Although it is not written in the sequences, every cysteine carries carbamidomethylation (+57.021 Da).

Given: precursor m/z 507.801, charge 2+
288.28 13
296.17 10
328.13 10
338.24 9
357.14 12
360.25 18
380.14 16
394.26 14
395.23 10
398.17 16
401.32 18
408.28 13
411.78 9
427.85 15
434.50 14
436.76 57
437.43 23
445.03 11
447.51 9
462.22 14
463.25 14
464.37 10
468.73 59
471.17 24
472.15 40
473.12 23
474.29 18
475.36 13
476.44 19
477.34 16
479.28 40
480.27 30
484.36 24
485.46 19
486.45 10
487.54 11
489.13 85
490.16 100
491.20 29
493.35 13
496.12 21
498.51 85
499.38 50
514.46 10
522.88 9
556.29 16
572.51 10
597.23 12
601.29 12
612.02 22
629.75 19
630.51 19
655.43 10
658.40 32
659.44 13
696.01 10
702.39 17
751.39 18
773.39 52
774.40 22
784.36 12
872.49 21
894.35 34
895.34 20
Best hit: AAVDGSLLLR (99%)
Mods: none
Chemical formula: C44H79N13O14
Matched intensity: 27%
Backbone bonds with an ion: 8 of 9
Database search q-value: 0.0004
Protein: Uncharacterized protein (CHLRE_07g357450v5, A0A2K3DLS5)
Residues: 359-368
Protein's organism: Chlamydomonas reinhardtii
Neutral mass: 1013.587 Da
Order not shown by the fragments: L9-R10
Fragment matches:
288.28 13 y2
296.17 10 unassigned
328.13 10 unassigned
338.24 9 unassigned
357.14 12 b4
360.25 18 unassigned
380.14 16 unassigned
394.26 14 unassigned
395.23 10 unassigned
398.17 16 unassigned
401.32 18 y3
408.28 13 unassigned
411.78 9 unassigned
427.85 15 unassigned
434.50 14 unassigned
436.76 57 y8(2+)
437.43 23 unassigned
445.03 11 unassigned
447.51 9 unassigned
462.22 14 unassigned
463.25 14 unassigned
464.37 10 unassigned
468.73 59 unassigned
471.17 24 unassigned
472.15 40 y9(2+)
473.12 23 unassigned
474.29 18 unassigned
475.36 13 unassigned
476.44 19 unassigned
477.34 16 unassigned
479.28 40 unassigned
480.27 30 unassigned
484.36 24 unassigned
485.46 19 unassigned
486.45 10 unassigned
487.54 11 unassigned
489.13 85 unassigned
490.16 100 unassigned
491.20 29 unassigned
493.35 13 unassigned
496.12 21 unassigned
498.51 85 precursor-H2O(2+)
499.38 50 unassigned
514.46 10 y4
522.88 9 unassigned
556.29 16 unassigned
572.51 10 unassigned
597.23 12 unassigned
601.29 12 y5
612.02 22 unassigned
629.75 19 unassigned
630.51 19 unassigned
655.43 10 unassigned
658.40 32 y6
659.44 13 y6 M+1
696.01 10 unassigned
702.39 17 unassigned
751.39 18 unassigned
773.39 52 y7
774.40 22 y7 M+1
784.36 12 unassigned
872.49 21 y8
894.35 34 unassigned
895.34 20 unassigned

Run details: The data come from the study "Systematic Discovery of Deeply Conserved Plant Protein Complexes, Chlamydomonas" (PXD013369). The sample comes from Chlamydomonas reinhardtii. The digest was prepared with trypsin. How were the ions fragmented? By CID. Low-resolution MS/MS; allow 0.5 m/z on fragment masses.